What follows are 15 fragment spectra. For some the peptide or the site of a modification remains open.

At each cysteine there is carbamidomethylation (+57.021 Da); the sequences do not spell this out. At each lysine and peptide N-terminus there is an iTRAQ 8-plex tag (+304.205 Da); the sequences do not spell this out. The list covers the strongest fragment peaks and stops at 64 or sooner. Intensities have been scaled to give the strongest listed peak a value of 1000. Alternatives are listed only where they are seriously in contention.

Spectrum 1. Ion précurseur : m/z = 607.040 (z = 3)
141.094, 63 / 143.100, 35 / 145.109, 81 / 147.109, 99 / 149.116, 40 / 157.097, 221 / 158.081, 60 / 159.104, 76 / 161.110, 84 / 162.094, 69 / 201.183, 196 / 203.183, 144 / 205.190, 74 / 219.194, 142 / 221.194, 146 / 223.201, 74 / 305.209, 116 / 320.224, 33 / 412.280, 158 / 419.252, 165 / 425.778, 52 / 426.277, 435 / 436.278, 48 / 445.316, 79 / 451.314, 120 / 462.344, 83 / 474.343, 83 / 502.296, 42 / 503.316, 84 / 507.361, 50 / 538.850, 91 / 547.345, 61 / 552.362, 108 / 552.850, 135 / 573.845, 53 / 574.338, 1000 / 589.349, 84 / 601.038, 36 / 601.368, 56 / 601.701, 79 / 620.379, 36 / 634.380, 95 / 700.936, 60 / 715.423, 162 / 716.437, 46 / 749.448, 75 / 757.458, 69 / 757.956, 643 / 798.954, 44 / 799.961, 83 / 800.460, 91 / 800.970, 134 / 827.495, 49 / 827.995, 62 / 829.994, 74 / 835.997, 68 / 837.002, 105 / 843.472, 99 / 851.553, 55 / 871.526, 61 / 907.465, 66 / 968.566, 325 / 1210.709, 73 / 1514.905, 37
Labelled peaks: 451.31 -> y1, 552.36 -> y2, 715.42 -> y3, 968.57 -> y6, 700.94 -> y7²⁺, 419.25 -> b1, 851.55 -> b2, 426.28 -> b2²⁺, 503.32 -> b4²⁺, 552.85 -> b5²⁺, 634.38 -> b6²⁺, 601.04 -> precursor-H2O³⁺, 601.37 -> precursor-NH3³⁺, 305.21 -> intact tag, 601.70 -> precursor-NH3³⁺ isotope
Top candidate: NKPGVYTK - near certain
Mods: only the fixed ones

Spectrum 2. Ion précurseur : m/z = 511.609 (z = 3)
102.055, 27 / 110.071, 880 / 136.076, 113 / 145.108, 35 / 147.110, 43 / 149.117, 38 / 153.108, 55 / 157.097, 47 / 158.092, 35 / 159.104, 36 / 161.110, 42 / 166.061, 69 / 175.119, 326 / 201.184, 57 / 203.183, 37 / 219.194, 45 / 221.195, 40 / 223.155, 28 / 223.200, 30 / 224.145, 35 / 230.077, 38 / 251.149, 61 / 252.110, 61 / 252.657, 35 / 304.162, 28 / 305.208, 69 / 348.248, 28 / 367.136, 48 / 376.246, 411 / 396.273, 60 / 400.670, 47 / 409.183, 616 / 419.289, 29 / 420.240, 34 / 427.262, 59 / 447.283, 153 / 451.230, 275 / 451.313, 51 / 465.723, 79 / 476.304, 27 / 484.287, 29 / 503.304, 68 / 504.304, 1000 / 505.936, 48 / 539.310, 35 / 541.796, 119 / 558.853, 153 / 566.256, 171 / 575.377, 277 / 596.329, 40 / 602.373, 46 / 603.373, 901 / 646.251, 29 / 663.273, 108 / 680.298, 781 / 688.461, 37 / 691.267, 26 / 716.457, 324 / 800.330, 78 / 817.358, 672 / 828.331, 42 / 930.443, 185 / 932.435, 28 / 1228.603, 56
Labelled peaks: 175.12 -> y1, 304.16 -> y2, 451.23 -> y3, 566.26 -> y4, 680.30 -> y5, 817.36 -> y6, 409.18 -> y6²⁺, 930.44 -> y7, 465.72 -> y7²⁺, 376.25 -> b1, 447.28 -> b2, 504.30 -> b3, 603.37 -> b4, 716.46 -> b5, 427.26 -> b6²⁺, 484.29 -> b7²⁺, 541.80 -> b8²⁺, 158.09 -> y1-NH3, 663.27 -> y5-NH3, 800.33 -> y6-NH3, 400.67 -> y6-NH3²⁺, 348.25 -> a1, 419.29 -> a2, 476.30 -> a3, 575.38 -> a4, 688.46 -> a5, 505.94 -> precursor-NH3³⁺, 157.10 -> int GV, 223.16 -> int IH-CO, 230.08 -> int ND, 251.15 -> int IH, 252.11 -> int HN, 367.14 -> int HND, 102.06 -> Imm-E, 110.07 -> Imm-H
Top candidate: AAGVIHNDFER - near certain
Mods: only the fixed ones
Organism: Phaeodactylum tricornutum

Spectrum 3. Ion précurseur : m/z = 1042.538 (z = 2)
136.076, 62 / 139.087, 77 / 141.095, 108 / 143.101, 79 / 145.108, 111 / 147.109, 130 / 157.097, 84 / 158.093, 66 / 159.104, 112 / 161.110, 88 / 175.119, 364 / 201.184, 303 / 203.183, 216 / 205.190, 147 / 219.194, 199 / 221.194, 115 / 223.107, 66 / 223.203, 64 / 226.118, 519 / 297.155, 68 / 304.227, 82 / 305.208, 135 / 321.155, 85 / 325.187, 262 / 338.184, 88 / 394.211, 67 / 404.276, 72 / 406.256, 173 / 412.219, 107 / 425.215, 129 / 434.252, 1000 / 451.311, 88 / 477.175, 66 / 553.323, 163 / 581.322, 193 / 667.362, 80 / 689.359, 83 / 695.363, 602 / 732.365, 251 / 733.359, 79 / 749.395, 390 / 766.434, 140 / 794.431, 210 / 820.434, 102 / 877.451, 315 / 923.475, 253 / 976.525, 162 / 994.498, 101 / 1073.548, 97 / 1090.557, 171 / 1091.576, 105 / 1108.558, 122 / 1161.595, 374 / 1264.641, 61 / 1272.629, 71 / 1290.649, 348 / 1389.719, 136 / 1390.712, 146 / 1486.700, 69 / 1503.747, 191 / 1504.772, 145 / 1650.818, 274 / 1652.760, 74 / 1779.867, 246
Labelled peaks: 175.12 -> y1, 338.18 -> y2, 425.22 -> y3, 749.40 -> y6, 820.43 -> y7, 877.45 -> y8, 976.53 -> y9, 1090.56 -> y10, 1161.60 -> y11, 1290.65 -> y12, 1389.72 -> y13, 1503.75 -> y14, 1650.82 -> y15, 434.25 -> b1, 581.32 -> b2, 695.36 -> b3, 794.43 -> b4, 923.48 -> b5, 994.50 -> b6, 1108.56 -> b7, 1264.64 -> b9, 158.09 -> y1-NH3, 321.16 -> y2-NH3, 732.37 -> y6-NH3, 1073.55 -> y10-NH3, 1272.63 -> y12-H2O, 1486.70 -> y14-NH3, 406.26 -> a1, 553.32 -> a2, 667.36 -> a3, 766.43 -> a4, 157.10 -> int VG, 226.12 -> int PQ, 297.16 -> int APQ, 325.19 -> int PQV, 412.22 -> int PQVS, 136.08 -> Imm-Y, 1390.71 -> y13 isotope
Top candidate: EFNVEANVGAPQVSYR - near certain
Mods: only the fixed ones
Organism: Phaeodactylum tricornutum

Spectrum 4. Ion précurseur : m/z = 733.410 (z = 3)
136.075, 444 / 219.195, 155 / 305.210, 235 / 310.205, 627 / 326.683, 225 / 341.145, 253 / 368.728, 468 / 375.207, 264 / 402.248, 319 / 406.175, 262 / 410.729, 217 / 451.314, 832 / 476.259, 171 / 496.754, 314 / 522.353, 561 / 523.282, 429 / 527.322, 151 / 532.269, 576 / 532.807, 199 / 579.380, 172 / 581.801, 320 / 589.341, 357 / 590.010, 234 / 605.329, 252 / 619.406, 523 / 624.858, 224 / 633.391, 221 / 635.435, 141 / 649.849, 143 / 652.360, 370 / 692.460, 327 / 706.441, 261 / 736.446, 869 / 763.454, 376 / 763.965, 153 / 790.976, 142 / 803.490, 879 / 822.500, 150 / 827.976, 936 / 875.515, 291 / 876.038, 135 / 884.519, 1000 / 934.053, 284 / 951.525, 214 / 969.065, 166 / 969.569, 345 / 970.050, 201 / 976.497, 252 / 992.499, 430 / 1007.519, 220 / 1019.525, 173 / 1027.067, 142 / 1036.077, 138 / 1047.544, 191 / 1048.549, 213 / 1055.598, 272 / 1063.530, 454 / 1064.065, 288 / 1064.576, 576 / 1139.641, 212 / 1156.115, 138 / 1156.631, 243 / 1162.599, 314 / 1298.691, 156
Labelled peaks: 451.31 -> y1, 736.45 -> y4, 368.73 -> y4²⁺, 822.50 -> b5, 969.57 -> b6, 1298.69 -> b10, 136.08 -> Imm-Y, 305.21 -> intact tag
Top candidate: SAFVLFNSGAYPTSK selected as M+1 - toss-up; or EAEAFVLLAEEGIAK - long shot

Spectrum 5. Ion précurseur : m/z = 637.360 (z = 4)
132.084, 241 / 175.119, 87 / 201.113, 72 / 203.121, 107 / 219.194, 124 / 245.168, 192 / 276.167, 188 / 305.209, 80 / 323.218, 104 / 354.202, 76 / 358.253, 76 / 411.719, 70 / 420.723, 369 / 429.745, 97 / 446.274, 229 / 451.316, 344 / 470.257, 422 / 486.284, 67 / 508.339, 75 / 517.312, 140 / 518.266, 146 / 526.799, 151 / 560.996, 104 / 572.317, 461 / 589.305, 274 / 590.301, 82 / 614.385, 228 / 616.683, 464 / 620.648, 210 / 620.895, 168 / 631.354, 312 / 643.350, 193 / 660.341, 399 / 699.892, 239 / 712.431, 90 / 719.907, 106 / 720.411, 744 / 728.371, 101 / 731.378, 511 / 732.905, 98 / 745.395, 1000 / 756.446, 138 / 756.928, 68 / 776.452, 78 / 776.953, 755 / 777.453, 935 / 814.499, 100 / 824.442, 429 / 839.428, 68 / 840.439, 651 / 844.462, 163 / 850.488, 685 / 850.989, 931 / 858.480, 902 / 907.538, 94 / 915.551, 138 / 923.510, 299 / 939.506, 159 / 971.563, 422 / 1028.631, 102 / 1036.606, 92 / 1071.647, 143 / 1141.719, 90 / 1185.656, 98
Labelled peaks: 451.32 -> y1, 643.35 -> y9²⁺, 699.89 -> y10²⁺, 756.45 -> y11²⁺
Top candidate: SDISLSQLLEAGVHFGHK - toss-up

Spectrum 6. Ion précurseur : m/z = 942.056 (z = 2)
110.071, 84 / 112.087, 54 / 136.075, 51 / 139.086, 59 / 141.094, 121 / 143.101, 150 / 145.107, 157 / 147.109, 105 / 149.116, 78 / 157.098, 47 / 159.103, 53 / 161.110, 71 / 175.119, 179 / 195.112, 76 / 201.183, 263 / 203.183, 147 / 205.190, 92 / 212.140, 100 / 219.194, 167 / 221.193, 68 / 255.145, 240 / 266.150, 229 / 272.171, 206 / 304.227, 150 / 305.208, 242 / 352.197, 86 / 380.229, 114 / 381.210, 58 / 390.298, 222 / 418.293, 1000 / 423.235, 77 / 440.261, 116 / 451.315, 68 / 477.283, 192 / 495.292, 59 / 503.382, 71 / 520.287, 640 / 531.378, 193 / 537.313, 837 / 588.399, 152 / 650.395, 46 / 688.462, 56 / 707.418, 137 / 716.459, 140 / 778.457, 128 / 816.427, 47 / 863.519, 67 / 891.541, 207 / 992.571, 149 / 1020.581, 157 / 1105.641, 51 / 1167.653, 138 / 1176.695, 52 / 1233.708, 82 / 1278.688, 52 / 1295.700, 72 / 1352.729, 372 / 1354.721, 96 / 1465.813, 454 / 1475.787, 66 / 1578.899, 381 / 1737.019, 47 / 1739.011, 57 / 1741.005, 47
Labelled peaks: 175.12 -> y1, 272.17 -> y2, 440.26 -> y4, 537.31 -> y5, 650.40 -> y6, 707.42 -> y7, 778.46 -> y8, 891.54 -> y9, 1020.58 -> y10, 1167.65 -> y11, 1295.70 -> y12, 1352.73 -> y13, 1465.81 -> y14, 418.29 -> b1, 531.38 -> b2, 588.40 -> b3, 716.46 -> b4, 863.52 -> b5, 992.57 -> b6, 1105.64 -> b7, 1176.70 -> b8, 1233.71 -> b9, 255.15 -> y2-NH3, 423.24 -> y4-NH3, 520.29 -> y5-NH3, 1278.69 -> y12-NH3, 390.30 -> a1, 503.38 -> a2, 688.46 -> a4, 195.11 -> int PP, 266.15 -> int PPA, 112.09 -> Imm-R-NH3
Top candidate: LLGQFELAGIPPAPR - near certain
Mods: only the fixed ones
Organism: Phaeodactylum tricornutum

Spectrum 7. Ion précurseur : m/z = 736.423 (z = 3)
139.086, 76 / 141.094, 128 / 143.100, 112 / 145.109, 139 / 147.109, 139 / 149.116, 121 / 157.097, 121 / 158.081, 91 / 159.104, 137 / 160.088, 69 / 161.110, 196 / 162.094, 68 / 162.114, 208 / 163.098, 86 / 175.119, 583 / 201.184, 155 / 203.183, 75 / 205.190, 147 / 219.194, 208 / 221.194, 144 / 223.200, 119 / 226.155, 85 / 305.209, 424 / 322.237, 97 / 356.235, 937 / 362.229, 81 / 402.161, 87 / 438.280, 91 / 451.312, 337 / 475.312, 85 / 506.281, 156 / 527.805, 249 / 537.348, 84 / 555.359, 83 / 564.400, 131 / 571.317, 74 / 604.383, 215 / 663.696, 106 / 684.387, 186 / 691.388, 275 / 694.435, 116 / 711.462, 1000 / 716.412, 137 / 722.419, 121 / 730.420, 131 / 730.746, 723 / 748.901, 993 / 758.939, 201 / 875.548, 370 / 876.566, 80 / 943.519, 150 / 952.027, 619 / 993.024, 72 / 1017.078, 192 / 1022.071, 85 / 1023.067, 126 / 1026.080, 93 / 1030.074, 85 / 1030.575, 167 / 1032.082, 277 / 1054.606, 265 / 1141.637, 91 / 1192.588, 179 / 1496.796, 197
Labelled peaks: 175.12 -> y1, 711.46 -> y6, 356.24 -> y6²⁺, 758.94 -> y10²⁺, 362.23 -> b1, 475.31 -> b2, 691.39 -> b4, 1496.80 -> b8, 748.90 -> b8²⁺, 1017.08 -> b13²⁺, 694.44 -> y6-NH3, 730.42 -> precursor-H2O³⁺, 730.75 -> precursor-NH3³⁺, 537.35 -> int PVALR, 305.21 -> intact tag
Top candidate: GLTDEEKDPVALRR - very likely
Mods: only the fixed ones
Organism: Phaeodactylum tricornutum

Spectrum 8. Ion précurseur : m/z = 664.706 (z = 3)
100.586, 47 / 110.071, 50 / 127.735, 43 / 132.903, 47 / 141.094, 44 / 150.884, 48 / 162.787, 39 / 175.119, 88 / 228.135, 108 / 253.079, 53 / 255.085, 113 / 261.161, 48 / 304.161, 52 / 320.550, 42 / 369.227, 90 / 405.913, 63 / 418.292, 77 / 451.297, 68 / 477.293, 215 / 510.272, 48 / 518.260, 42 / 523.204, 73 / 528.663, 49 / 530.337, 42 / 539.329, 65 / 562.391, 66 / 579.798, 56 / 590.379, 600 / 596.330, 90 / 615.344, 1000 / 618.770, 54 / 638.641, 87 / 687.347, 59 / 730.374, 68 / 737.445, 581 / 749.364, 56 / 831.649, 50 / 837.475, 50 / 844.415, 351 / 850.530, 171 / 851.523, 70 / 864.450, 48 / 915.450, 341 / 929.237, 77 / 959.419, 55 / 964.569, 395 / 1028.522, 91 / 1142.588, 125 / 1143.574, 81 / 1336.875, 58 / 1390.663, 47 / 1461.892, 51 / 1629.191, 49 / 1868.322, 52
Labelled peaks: 175.12 -> y1, 304.16 -> y2, 615.34 -> y5, 730.37 -> y6, 844.42 -> y7, 915.45 -> y8, 1028.52 -> y9, 1142.59 -> y10, 477.29 -> b2, 590.38 -> b3, 737.45 -> b4, 850.53 -> b5, 964.57 -> b6, 562.39 -> a3, 228.14 -> int LN, 261.16 -> int LF
Top candidate: TALFLNLANDPTIER - near certain
Mods: only the fixed ones
Organism: Phaeodactylum tricornutum

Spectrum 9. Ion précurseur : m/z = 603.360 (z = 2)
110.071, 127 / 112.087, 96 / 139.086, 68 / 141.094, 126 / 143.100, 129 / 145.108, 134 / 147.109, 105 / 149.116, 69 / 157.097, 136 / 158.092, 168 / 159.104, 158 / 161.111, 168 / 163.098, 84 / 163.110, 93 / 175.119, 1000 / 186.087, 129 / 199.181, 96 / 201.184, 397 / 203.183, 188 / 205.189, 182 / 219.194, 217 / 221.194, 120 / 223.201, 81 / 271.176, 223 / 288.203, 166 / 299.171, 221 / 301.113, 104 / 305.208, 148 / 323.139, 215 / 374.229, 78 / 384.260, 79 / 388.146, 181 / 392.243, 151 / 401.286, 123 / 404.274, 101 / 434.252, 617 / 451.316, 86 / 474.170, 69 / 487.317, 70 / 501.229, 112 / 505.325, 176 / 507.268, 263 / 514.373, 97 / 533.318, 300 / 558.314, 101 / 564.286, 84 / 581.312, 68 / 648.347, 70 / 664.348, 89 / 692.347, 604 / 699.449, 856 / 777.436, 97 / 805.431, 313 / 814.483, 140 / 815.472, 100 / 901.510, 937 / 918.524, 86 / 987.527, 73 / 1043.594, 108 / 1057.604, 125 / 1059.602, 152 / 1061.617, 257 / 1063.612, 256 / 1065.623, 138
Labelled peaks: 175.12 -> y1, 288.20 -> y2, 401.29 -> y3, 514.37 -> y4, 699.45 -> y6, 814.48 -> y7, 392.24 -> b1, 507.27 -> b2, 564.29 -> b3, 692.35 -> b4, 805.43 -> b5, 918.52 -> b6, 158.09 -> y1-NH3, 271.18 -> y2-NH3, 384.26 -> y3-NH3, 901.51 -> b6-NH3, 777.44 -> a5, 186.09 -> int GQ, 299.17 -> int GQL, 301.11 -> int DGQ, 112.09 -> Imm-R-NH3
Top candidate: SDGQLILR - near certain
Mods: only the fixed ones
Organism: Phaeodactylum tricornutum

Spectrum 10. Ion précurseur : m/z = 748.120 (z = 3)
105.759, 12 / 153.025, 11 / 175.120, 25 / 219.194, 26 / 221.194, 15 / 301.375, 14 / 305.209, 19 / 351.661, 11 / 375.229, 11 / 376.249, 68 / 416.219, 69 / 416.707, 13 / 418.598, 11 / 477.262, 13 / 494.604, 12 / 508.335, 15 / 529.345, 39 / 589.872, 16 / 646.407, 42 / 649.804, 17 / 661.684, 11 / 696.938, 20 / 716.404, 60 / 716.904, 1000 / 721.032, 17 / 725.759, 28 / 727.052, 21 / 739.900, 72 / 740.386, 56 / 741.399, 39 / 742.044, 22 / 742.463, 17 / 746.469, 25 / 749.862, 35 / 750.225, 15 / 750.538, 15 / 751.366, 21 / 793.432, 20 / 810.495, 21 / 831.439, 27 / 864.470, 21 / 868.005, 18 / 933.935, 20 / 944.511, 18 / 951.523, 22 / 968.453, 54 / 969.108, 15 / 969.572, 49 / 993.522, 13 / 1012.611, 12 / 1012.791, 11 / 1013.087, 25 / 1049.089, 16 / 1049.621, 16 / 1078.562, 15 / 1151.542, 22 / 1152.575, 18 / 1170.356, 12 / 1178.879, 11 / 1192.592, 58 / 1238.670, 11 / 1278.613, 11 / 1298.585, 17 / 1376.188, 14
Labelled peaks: 508.34 -> y2, 951.52 -> y6, 589.87 -> b6²⁺, 646.41 -> b7²⁺, 696.94 -> b8²⁺, 746.47 -> b9²⁺, 810.50 -> b10²⁺, 868.01 -> b11²⁺, 305.21 -> intact tag
Top candidate: VGKEGVITVQDGK - very likely
Mods: only the fixed ones
Organism: Phaeodactylum tricornutum

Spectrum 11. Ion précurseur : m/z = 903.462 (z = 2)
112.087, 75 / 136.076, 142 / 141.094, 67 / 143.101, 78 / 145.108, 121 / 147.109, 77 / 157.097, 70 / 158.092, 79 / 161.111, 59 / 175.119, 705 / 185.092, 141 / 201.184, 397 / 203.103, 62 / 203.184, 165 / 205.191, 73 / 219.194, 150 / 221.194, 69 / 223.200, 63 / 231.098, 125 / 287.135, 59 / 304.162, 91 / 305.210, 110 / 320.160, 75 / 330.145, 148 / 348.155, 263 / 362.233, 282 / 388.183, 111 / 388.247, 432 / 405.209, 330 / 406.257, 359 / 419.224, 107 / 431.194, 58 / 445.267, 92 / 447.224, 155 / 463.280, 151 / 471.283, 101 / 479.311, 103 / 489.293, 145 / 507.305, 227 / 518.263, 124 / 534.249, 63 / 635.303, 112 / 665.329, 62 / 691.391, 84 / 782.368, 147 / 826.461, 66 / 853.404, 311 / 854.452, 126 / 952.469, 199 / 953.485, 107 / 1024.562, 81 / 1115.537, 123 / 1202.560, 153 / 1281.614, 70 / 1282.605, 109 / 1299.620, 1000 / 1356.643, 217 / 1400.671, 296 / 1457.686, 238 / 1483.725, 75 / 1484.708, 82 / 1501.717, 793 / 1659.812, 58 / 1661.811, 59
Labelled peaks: 175.12 -> y1, 304.16 -> y2, 405.21 -> y3, 534.25 -> y4, 635.30 -> y5, 782.37 -> y6, 853.40 -> y7, 952.47 -> y8, 1115.54 -> y9, 1202.56 -> y10, 1299.62 -> y11, 1400.67 -> y12, 406.26 -> b1, 507.31 -> b2, 691.39 -> b4, 854.45 -> b5, 1024.56 -> b7, 158.09 -> y1-NH3, 287.14 -> y2-NH3, 388.18 -> y3-NH3, 1281.61 -> y11-H2O, 1282.61 -> y11-NH3, 489.29 -> b2-H2O, 479.31 -> a2, 826.46 -> a5, 157.10 -> int PS-CO, 185.09 -> int PS, 203.10 -> int TE-CO, 231.10 -> int TE, 320.16 -> int AFT, 330.15 -> int PSY-H2O, 348.16 -> int PSY, 447.22 -> int PSYV, 518.26 -> int PSYVA, 665.33 -> int PSYVAF, 112.09 -> Imm-R-NH3, 136.08 -> Imm-Y, 305.21 -> intact tag
Top candidate: TTPSYVAFTETER - near certain
Mods: only the fixed ones
Organism: Phaeodactylum tricornutum

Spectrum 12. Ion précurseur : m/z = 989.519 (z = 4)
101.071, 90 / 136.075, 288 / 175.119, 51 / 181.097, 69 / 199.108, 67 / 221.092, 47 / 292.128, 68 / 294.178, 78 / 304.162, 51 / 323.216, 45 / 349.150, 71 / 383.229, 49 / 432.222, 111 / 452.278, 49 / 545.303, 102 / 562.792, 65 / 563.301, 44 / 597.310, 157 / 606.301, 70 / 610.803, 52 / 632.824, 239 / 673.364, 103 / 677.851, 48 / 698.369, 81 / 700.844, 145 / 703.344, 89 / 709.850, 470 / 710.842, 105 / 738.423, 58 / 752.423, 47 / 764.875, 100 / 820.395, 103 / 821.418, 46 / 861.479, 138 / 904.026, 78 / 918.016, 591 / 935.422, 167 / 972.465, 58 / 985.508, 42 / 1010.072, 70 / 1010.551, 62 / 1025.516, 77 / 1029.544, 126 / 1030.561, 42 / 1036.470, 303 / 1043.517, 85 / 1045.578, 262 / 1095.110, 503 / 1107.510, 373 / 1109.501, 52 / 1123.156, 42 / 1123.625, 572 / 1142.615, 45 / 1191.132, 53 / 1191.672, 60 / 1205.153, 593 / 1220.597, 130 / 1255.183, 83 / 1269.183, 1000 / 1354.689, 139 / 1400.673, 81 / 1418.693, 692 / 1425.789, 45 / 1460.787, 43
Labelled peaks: 175.12 -> y1, 304.16 -> y2, 432.22 -> y3, 545.30 -> y4, 673.36 -> y6, 820.40 -> y7, 935.42 -> y8, 1036.47 -> y9, 1107.51 -> y10, 1220.60 -> y11, 610.80 -> y11²⁺, 1418.69 -> y13, 709.85 -> y13²⁺, 452.28 -> b1, 752.42 -> b4, 1025.52 -> b7, 861.48 -> b14²⁺, 918.02 -> b15²⁺, 1010.07 -> b17²⁺, 1045.58 -> b18²⁺, 1095.11 -> b19²⁺, 1123.63 -> b20²⁺, 1205.15 -> b21²⁺, 1269.18 -> b22²⁺, 1043.52 -> y10-CH4SO, 1354.69 -> y13-CH4SO, 1400.67 -> y13-H2O, 677.85 -> y13-CH4SO²⁺, 700.84 -> y13-H2O²⁺, 764.88 -> y14-H2O²⁺, 181.10 -> int PT-H2O, 199.11 -> int PT, 221.09 -> int GY, 292.13 -> int YQ, 349.15 -> int GYQ, 383.23 -> int PTLA, 101.07 -> Imm-Q, 136.08 -> Imm-Y
Top candidate: FTQAGSEVSALLGRIPSAVGYQPTLATDM(ox)GALQER - near certain
Mods: oxidation on M29
Organism: Phaeodactylum tricornutum

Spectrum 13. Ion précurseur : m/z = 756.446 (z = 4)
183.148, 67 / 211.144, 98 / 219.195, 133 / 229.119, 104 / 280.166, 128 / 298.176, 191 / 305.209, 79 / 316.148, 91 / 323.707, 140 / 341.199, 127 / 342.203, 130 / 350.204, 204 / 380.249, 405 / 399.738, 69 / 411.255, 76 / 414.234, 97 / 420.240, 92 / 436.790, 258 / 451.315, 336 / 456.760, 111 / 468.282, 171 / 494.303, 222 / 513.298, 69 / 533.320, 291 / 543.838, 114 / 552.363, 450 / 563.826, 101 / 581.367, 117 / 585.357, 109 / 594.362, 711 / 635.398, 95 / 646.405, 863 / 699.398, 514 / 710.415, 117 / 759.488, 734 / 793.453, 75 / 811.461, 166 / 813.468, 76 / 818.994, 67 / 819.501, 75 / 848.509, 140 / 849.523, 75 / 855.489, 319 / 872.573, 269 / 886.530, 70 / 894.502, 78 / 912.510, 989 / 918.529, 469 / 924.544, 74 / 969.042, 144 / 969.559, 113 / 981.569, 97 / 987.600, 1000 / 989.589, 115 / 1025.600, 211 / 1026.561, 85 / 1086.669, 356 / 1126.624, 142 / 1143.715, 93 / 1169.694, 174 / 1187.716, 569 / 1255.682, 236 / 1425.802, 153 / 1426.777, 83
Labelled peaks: 451.32 -> y1, 552.36 -> y2, 699.40 -> y3, 350.20 -> y3²⁺, 399.74 -> y4²⁺, 855.49 -> y5, 912.51 -> y6, 456.76 -> y6²⁺, 1025.60 -> y7, 513.30 -> y7²⁺, 1126.62 -> y8, 563.83 -> y8²⁺, 1255.68 -> y9, 1425.80 -> y11, 813.47 -> y13²⁺, 918.53 -> y15²⁺, 969.04 -> y16²⁺, 420.24 -> b1, 533.32 -> b2, 646.41 -> b3, 759.49 -> b4, 872.57 -> b5, 987.60 -> b6, 1086.67 -> b7, 1187.72 -> b8, 635.40 -> y3-CH4SO, 341.20 -> y3-H2O²⁺, 848.51 -> y6-CH4SO, 894.50 -> y6-H2O, 886.53 -> y15-CH4SO²⁺, 1169.69 -> b8-H2O, 183.15 -> int PL-CO, 211.14 -> int PL, 229.12 -> int LD, 280.17 -> int VTP-H2O, 298.18 -> int VTP, 316.15 -> int DVT, 342.20 -> int LLD, 468.28 -> int PLSLG, 581.37 -> int PLSLGI, 305.21 -> intact tag
Top candidate: DILLLDVTPLSLGIETLGGVM(ox)TK - near certain
Mods: oxidation on M21
Organism: Phaeodactylum tricornutum

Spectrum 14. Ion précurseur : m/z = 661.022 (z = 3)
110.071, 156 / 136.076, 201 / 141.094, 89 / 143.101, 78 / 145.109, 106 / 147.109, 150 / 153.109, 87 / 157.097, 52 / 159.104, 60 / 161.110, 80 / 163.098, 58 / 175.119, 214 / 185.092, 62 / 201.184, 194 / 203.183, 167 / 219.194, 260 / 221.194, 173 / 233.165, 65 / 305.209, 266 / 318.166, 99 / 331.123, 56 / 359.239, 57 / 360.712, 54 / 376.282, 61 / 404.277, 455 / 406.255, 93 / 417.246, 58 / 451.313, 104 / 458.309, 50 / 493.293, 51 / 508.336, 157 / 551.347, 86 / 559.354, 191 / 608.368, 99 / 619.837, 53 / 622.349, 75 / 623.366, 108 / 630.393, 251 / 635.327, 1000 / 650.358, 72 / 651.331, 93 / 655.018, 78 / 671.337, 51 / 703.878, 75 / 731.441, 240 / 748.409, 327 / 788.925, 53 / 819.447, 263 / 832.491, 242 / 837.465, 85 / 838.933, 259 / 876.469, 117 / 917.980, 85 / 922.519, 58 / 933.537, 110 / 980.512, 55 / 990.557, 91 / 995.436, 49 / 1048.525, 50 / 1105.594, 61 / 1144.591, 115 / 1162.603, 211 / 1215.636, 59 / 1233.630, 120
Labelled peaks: 175.12 -> y1, 359.24 -> y3, 458.31 -> y4, 559.35 -> y5, 630.39 -> y6, 731.44 -> y7, 832.49 -> y8, 933.54 -> y9, 990.56 -> y10, 1105.59 -> y11, 1162.60 -> y12, 1233.63 -> y13, 406.26 -> b1, 635.33 -> b3, 748.41 -> b4, 819.45 -> b5, 876.47 -> b6, 1048.53 -> b8, 1144.59 -> y12-H2O, 1215.64 -> y13-H2O, 655.02 -> precursor-H2O³⁺, 331.12 -> int GDGT
Top candidate: TNDIAGDGTTTATVLAR - near certain
Mods: only the fixed ones
Organism: Phaeodactylum tricornutum

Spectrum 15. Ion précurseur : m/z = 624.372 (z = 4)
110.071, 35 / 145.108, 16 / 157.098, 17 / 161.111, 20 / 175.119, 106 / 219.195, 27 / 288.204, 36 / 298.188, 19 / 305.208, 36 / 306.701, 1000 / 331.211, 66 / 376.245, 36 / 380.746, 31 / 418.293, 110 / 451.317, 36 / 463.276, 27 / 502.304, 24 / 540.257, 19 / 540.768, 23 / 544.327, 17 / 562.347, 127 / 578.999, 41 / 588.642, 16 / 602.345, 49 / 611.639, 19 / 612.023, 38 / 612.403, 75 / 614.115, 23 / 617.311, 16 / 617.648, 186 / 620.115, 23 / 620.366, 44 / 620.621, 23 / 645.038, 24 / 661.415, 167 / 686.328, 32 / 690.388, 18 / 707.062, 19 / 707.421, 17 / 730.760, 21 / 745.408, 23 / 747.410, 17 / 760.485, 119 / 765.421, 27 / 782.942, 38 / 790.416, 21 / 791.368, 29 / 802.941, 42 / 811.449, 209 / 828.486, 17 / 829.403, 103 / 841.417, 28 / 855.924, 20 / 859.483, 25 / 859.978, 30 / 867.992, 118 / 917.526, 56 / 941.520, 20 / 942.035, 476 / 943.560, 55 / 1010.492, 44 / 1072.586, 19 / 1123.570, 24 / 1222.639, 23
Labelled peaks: 175.12 -> y1, 612.40 -> y5, 306.70 -> y5²⁺, 747.41 -> y13²⁺, 782.94 -> y14²⁺, 811.45 -> y15²⁺, 867.99 -> y16²⁺, 579.00 -> y16³⁺, 917.53 -> y17²⁺, 612.02 -> y17³⁺, 645.04 -> y18³⁺, 707.06 -> y20³⁺, 376.25 -> b1, 463.28 -> b2, 562.35 -> b3, 661.42 -> b4, 760.49 -> b5, 942.04 -> b16²⁺, 298.19 -> y5-NH3²⁺, 802.94 -> y15-NH3²⁺, 859.48 -> y16-NH3²⁺, 620.12 -> precursor-NH3⁴⁺, 620.37 -> precursor-NH3⁴⁺ isotope, 620.62 -> precursor-NH3⁴⁺ 2nd isotope, 859.98 -> y16-NH3²⁺ isotope
Top candidate: ASVVVIGATNRPNAIDPALRR - near certain
Mods: only the fixed ones
Organism: Phaeodactylum tricornutum

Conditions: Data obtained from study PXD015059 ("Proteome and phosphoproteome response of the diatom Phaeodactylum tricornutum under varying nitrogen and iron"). The sample originates from Phaeodactylum tricornutum. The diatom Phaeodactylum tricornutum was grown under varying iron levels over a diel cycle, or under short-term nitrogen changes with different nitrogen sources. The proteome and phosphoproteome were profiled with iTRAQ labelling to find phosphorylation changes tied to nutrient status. Peptides were produced with trypsin as the protease. The instrument used was LTQ Orbitrap Velos.